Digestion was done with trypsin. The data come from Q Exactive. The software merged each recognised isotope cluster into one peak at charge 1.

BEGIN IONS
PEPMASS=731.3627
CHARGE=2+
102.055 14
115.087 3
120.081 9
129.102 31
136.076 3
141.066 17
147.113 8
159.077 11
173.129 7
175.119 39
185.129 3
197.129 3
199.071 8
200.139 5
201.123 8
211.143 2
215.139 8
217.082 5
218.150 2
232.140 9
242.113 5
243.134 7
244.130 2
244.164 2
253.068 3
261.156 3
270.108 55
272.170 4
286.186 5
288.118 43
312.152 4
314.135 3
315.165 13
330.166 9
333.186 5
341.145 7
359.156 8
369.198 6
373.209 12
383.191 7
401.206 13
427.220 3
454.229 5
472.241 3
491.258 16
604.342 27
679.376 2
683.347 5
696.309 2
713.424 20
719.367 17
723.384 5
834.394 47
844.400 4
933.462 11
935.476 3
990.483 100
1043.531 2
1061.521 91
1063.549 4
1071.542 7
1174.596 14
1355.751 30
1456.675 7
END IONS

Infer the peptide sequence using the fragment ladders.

For the precursor at m/z 731.3627 in charge state 2+, the neutral mass is 1460.711 Da.

With water plus a proton (19.018) as the starting point, the y ladder from the C-terminus reads:
y1 175.119: +156.101 = R
y2 232.140: +57.021 = G
y3 333.186: +101.046 = T
y5 491.258: +158.072 = possibly A + S, or G + T
y6 604.342: +113.084 = L/I
y7 719.367: +115.025 = D
y8 834.394: +115.027 = D
y9 933.462: +99.068 = V
y10 990.483: +57.021 = G
y11 1061.521: +71.038 = A
y12 1174.596: +113.075 = L/I
Final y -> MH+: 287.12 = possibly M + R, or T + W

In the b series, reading runs from the N-terminus and begins at a proton (1.007):
b2 159.077: +158.070 = possibly A + S, or G + T
b3 288.118: +129.041 = E
b4 401.206: +113.088 = L/I
b5 472.241: +71.035 = A

Sequence with mass gaps: {158.070}ELAGVDDL{158.072}TGR. I and L are not distinguished.

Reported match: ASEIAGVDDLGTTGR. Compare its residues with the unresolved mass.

The gap of 158.070 is AS, calculated 158.069.
The gap of 158.072 is GT, calculated 158.069.
Calculated mass 1460.711 Da; observed 1460.711 Da.

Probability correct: 99%
Interpreted peaks:
102.055: Imm-E
141.066: b2-H2O
159.077: b2
175.119: y1
185.129: IA internal
199.071: SE-H2O internal
215.139: EI-CO internal
217.082: SE internal
232.140: y2
243.134: EI internal
270.108: b3-H2O
288.118: b3
312.152: SEI-H2O internal
330.166: SEI internal
333.186: y3
373.209: a4
383.191: b4-H2O
401.206: b4
454.229: b5-H2O
472.241: b5
491.258: y5
604.342: y6
719.367: y7
834.394: y8
933.462: y9
990.483: y10
1061.521: y11
1174.596: y12